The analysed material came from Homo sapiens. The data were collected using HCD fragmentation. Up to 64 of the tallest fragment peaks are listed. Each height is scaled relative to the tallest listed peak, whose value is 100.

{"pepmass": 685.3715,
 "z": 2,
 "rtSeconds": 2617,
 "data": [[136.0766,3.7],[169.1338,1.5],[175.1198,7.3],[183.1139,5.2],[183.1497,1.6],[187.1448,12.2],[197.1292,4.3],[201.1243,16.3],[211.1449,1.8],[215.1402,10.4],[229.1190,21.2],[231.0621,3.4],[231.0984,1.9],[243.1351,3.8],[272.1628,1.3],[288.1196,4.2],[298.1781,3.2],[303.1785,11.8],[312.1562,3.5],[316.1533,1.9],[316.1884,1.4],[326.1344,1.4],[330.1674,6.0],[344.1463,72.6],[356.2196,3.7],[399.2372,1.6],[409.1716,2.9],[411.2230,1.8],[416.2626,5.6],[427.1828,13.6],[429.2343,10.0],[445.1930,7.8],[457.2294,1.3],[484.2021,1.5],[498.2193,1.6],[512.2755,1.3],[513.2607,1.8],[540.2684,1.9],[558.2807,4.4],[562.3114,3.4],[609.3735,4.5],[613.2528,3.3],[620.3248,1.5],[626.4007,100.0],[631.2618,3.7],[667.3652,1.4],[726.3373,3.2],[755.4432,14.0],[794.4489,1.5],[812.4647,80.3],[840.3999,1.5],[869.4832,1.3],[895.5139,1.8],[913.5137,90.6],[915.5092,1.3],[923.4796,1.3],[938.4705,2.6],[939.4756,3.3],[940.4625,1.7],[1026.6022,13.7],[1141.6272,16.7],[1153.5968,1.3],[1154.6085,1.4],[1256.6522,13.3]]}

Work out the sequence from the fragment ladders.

Taking the precursor at m/z 685.3715 with its charge of 2+, we get a neutral mass of 1368.728 Da.

From the C-terminus, the y series, with water plus one proton (19.018) as its origin:
y1 175.1198: +156.1020 = R
y2 303.1785: +128.0587 = Q
y3 416.2626: +113.0841 = L/I
y5 626.4007: +210.1381 = a gap that could be L/I + P
y6 755.4432: +129.0425 = E
y7 812.4647: +57.0215 = G
y8 913.5137: +101.0490 = T
y9 1026.6022: +113.0885 = L/I
y10 1141.6272: +115.0250 = D
y11 1256.6522: +115.0250 = D
What remains between the final y ion and the whole peptide (MH+)? 113.08 = L/I

b ladder (N-terminus first), start = proton (1.007):
b2 229.1190: +228.1117 = a gap that could be D + L/I, or E + V, or M + P
b3 344.1463: +115.0273 = D
b4 457.2294: +113.0831 = L/I
b5 558.2807: +101.0513 = T

These steps get as far as LDDLTGE(210.1381 Da)LQR, leaving the gaps open. Read L as L or I.

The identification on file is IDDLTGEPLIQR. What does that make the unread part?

The gap of 210.1381 is PL, calculated 210.137.
Its calculated mass is 1368.725 Da, and the precursor gives 1368.728.

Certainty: 99%
Assignments: 626.4007 y5 | 913.5137 y8 | 812.4647 y7 | 344.1463 b3 | 229.1190 b2 | 1141.6272 y10 | 201.1243 a2 | 755.4432 y6 | 1026.6022 y9 | 1256.6522 y11 | 187.1448 int. LT-CO | 303.1785 y2 | 215.1402 int. LT | 429.2343 a4 | 445.1930 int. DDLT | 175.1198 y1 | 330.1674 int. DLT | 416.2626 y3 | 609.3735 y5-NH3 | 558.2807 b5 | 197.1292 int. LT-H2O | 288.1196 int. TGE | 312.1562 int. DLT-H2O | 231.0621 int. DD | 562.3114 y10-H2O^2 | 726.3373 b7-H2O | 540.2684 b5-H2O | 316.1533 a3 | 211.1449 int. PL | 399.2372 y3-NH3 | 183.1497 int. PL-CO | 794.4489 y7-H2O | 326.1344 b3-H2O | 272.1628 int. LTG | 457.2294 b4